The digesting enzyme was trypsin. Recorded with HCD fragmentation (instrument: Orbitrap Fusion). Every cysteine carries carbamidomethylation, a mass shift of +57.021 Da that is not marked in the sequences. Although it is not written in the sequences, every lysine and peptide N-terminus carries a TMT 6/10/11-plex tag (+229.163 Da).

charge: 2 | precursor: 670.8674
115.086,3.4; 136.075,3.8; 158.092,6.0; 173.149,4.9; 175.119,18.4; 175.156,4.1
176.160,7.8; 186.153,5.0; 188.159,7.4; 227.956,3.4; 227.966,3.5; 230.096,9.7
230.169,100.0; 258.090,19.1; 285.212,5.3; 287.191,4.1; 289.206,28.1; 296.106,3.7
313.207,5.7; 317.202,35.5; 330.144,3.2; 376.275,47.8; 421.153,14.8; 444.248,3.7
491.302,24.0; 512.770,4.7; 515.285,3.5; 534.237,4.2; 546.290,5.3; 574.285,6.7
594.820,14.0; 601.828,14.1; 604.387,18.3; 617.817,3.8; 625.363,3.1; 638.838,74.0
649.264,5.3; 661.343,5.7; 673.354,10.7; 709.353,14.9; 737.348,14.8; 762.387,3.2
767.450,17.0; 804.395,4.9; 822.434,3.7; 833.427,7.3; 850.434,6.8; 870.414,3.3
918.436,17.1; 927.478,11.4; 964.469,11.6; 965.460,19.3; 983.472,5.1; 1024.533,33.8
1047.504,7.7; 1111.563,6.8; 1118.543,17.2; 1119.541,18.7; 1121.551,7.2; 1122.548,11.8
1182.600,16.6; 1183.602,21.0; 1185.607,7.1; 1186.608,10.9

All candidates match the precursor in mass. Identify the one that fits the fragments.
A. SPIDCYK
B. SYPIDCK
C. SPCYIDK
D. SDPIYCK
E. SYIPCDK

Best fit: C

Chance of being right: 99%
What each peak is: 136.08 -> Imm-Y; 230.17 -> intact tag; 289.21 -> a1; 317.20 -> b1; 376.28 -> y1; 421.15 -> int. PCY; 491.30 -> y2; 512.77 -> y6++; 534.24 -> int. PCYI; 546.29 -> a3; 574.29 -> b3; 604.39 -> y3; 649.26 -> int. PCYID; 709.35 -> a4; 737.35 -> b4; 767.45 -> y4; 822.43 -> a5; 850.43 -> b5; 927.48 -> y5; 965.46 -> b6; 1024.53 -> y6